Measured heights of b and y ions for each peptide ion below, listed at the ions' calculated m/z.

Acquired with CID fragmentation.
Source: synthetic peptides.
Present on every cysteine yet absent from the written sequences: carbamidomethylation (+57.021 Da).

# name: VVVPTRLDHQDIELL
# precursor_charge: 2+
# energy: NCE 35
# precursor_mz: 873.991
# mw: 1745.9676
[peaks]
751.902 ... 1000 [b13^2]
808.444 ... 710 [b14^2]
630.838 ... 260 [b11^2]
687.380 ... 220 [b12^2]
774.923 ... 120 [y13^2]
725.388 ... 100 [y12^2]
1017.584 ... 90 [b9]
880.525 ... 80 [b8]
1449.770 ... 60 [y12]
1145.643 ... 50 [b10]
573.325 ... 40 [b10^2]
652.414 ... 40 [b6]
1260.670 ... 40 [b11]
765.498 ... 30 [b7]
496.313 ... 20 [b5]
730.398 ... 20 [y6]
1373.754 ... 20 [b12]
487.313 ... 10 [y4]
//

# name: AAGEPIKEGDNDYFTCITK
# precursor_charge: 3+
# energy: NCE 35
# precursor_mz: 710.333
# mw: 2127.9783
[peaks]
900.927 ... 1000 [y15^2]
993.959 ... 240 [y17^2]
769.391 ... 230 [y6]
680.804 ... 130 [b13^2]
329.146 ... 120 [b4]
622.323 ... 120 [y5]
599.273 ... 100 [b12^2]
932.455 ... 80 [y7]
754.339 ... 70 [b14^2]
667.377 ... 50 [b7]
941.420 ... 40 [b17^2]
466.731 ... 30 [y7^2]
521.275 ... 30 [y4]
539.282 ... 30 [b6]
581.266 ... 30 [y9^2]
638.779 ... 30 [y10^2]
796.420 ... 30 [b8]
884.878 ... 30 [b16^2]
965.449 ... 30 [y16^2]
1047.482 ... 30 [y8]
248.160 ... 20 [y2]
385.199 ... 20 [y6^2]
484.738 ... 20 [b10^2]
524.244 ... 20 [y8^2]
804.862 ... 20 [b15^2]
852.401 ... 20 [y14^2]
853.441 ... 20 [b9]
968.468 ... 20 [b10]
991.944 ... 20 [b18^2]
1197.538 ... 20 [b12]
311.665 ... 10 [y5^2]
361.245 ... 10 [y3]
541.759 ... 10 [b11^2]
795.859 ... 10 [y13^2]
1161.525 ... 10 [y9]
//

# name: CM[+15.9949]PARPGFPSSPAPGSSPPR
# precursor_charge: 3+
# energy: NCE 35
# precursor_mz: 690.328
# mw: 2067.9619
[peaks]
881.455 ... 1000 [y18^2]
697.363 ... 210 [y7]
865.453 ... 180 [y9]
602.766 ... 170 [b11^2]
568.788 ... 130 [y12^2]
349.185 ... 120 [y7^2]
933.407 ... 90 [b8]
719.360 ... 80 [y15^2]
308.073 ... 70 [b2]
433.230 ... 70 [y9^2]
467.207 ... 70 [b8^2]
559.250 ... 70 [b10^2]
632.264 ... 60 [b5]
476.746 ... 50 [y10^2]
1204.524 ... 50 [b11]
600.310 ... 40 [y6]
768.400 ... 40 [y8]
1136.569 ... 40 [y12]
476.163 ... 30 [b4]
515.734 ... 30 [b9^2]
543.289 ... 30 [y5]
642.323 ... 30 [y13^2]
797.410 ... 30 [y16^2]
952.485 ... 30 [y10]
369.224 ... 20 [y3]
456.257 ... 20 [y4]
651.292 ... 20 [b12^2]
735.337 ... 20 [b14^2]
763.848 ... 20 [b15^2]
807.364 ... 20 [b16^2]
832.929 ... 20 [y17^2]
850.880 ... 20 [b17^2]
899.406 ... 20 [b18^2]
1039.517 ... 20 [y11]
1372.614 ... 20 [b13]
670.833 ... 10 [y14^2]
947.932 ... 10 [b19^2]
1117.492 ... 10 [b10]
//

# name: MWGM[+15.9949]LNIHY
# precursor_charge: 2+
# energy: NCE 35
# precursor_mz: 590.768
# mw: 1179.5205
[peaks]
863.408 ... 1000 [y7]
525.247 ... 640 [y8^2]
318.127 ... 580 [b2]
319.140 ... 480 [y2]
500.231 ... 440 [b8^2]
546.267 ... 260 [y4]
659.351 ... 180 [y5]
432.224 ... 100 [y3]
522.184 ... 100 [b4]
273.637 ... 80 [y4^2]
375.149 ... 80 [b3]
182.081 ... 60 [y1]
635.268 ... 60 [b5]
806.387 ... 60 [y6]
862.395 ... 40 [b7]
1049.487 ... 40 [y8]
//

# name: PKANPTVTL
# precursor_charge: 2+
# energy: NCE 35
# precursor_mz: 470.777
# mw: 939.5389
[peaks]
708.404 ... 1000 [b7]
405.229 ... 710 [b8^2]
233.150 ... 650 [y2]
530.318 ... 290 [y5]
411.235 ... 240 [b4]
809.452 ... 240 [b8]
332.218 ... 100 [y3]
609.336 ... 100 [b6]
354.706 ... 80 [b7^2]
226.155 ... 40 [b2]
715.398 ... 40 [y7]
297.192 ... 30 [b3]
433.266 ... 20 [y4]
508.288 ... 20 [b5]
843.493 ... 20 [y8]
644.361 ... 10 [y6]
//

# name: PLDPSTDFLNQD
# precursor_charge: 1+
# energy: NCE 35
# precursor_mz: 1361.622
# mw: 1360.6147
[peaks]
1036.458 ... 1000 [y9]
1228.584 ... 650 [b11]
1100.526 ... 360 [b10]
726.330 ... 290 [b7]
986.483 ... 290 [b9]
873.399 ... 200 [b8]
1151.485 ... 160 [y10]
636.299 ... 50 [y5]
611.304 ... 20 [b6]
939.405 ... 10 [y8]
//

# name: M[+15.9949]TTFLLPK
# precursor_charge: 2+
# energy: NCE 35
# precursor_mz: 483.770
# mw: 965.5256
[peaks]
244.166 ... 1000 [y2]
718.450 ... 900 [y6]
723.375 ... 580 [b6]
249.090 ... 420 [b2]
357.250 ... 360 [y3]
617.402 ... 350 [y5]
470.334 ... 140 [y4]
610.291 ... 140 [b5]
819.497 ... 100 [y7]
820.427 ... 90 [b7]
350.138 ... 60 [b3]
147.113 ... 30 [y1]
497.206 ... 20 [b4]
359.729 ... 10 [y6^2]
410.252 ... 10 [y7^2]
//

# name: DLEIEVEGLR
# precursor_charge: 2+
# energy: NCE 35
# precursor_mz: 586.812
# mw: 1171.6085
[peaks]
702.378 ... 1000 [y6]
815.462 ... 860 [y7]
358.161 ... 640 [b3]
474.267 ... 570 [y4]
944.505 ... 550 [y8]
471.245 ... 470 [b4]
345.224 ... 450 [y3]
573.336 ... 410 [y5]
472.756 ... 380 [y8^2]
828.399 ... 370 [b7]
699.356 ... 310 [b6]
229.118 ... 300 [b2]
998.504 ... 200 [b9]
600.288 ... 160 [b5]
288.203 ... 120 [y2]
885.420 ... 100 [b8]
175.119 ... 90 [y1]
529.298 ... 80 [y9^2]
408.235 ... 40 [y7^2]
351.693 ... 20 [y6^2]
287.171 ... 10 [y5^2]
//

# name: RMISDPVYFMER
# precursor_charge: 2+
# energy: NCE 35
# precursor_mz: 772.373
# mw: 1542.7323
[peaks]
941.455 ... 1000 [y7]
603.292 ... 840 [b5]
1369.628 ... 50 [b11]
962.476 ... 40 [b8]
745.334 ... 30 [y5]
799.413 ... 30 [b7]
1109.545 ... 30 [b9]
1387.638 ... 30 [y11]
471.231 ... 20 [y7^2]
488.265 ... 20 [b4]
582.270 ... 20 [y4]
528.745 ... 10 [y8^2]
685.318 ... 10 [b11^2]
700.345 ... 10 [b6]
1240.585 ... 10 [b10]
1256.598 ... 10 [y10]
//

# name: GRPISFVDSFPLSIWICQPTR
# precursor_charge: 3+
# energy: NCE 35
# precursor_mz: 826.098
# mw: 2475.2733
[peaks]
960.472 ... 1000 [y7]
758.912 ... 840 [b14^2]
661.309 ... 690 [y5]
1052.538 ... 660 [b18^2]
774.393 ... 590 [y6]
908.493 ... 590 [b16^2]
685.866 ... 580 [y11^2]
988.509 ... 450 [b17^2]
851.951 ... 430 [b15^2]
501.278 ... 300 [y4]
1106.563 ... 300 [b10]
909.964 ... 260 [y15^2]
373.219 ... 250 [y3]
658.854 ... 220 [b12^2]
702.370 ... 200 [b13^2]
480.740 ... 160 [y7^2]
1073.556 ... 160 [y8]
1151.588 ... 150 [b20^2]
1160.588 ... 140 [y9]
1370.725 ... 130 [y11]
553.785 ... 90 [b10^2]
872.462 ... 80 [b8]
580.798 ... 60 [y9^2]
602.311 ... 60 [b11^2]
757.436 ... 60 [b7]
959.495 ... 60 [b9]
1101.064 ... 60 [b19^2]
1516.816 ... 60 [b14]
1517.793 ... 60 [y12]
637.340 ... 50 [y10^2]
802.916 ... 50 [y13^2]
1316.700 ... 50 [b12]
537.282 ... 40 [y8^2]
1027.014 ... 40 [y17^2]
424.267 ... 30 [b4]
860.430 ... 30 [y14^2]
983.498 ... 30 [y16^2]
1083.556 ... 30 [y18^2]
1273.672 ... 30 [y10]
387.700 ... 20 [y6^2]
511.299 ... 20 [b5]
658.367 ... 20 [b6]
1403.732 ... 20 [b13]
311.183 ... 10 [b3]
379.221 ... 10 [b7^2]
1132.083 ... 10 [y19^2]
//

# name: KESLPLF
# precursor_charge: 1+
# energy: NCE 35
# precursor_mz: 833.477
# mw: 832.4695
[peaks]
458.261 ... 1000 [b4]
668.398 ... 700 [b6]
376.223 ... 620 [y3]
258.145 ... 340 [b2]
489.307 ... 150 [y4]
555.314 ... 80 [b5]
279.170 ... 40 [y2]
705.382 ... 40 [y6]
576.339 ... 30 [y5]
345.177 ... 20 [b3]
//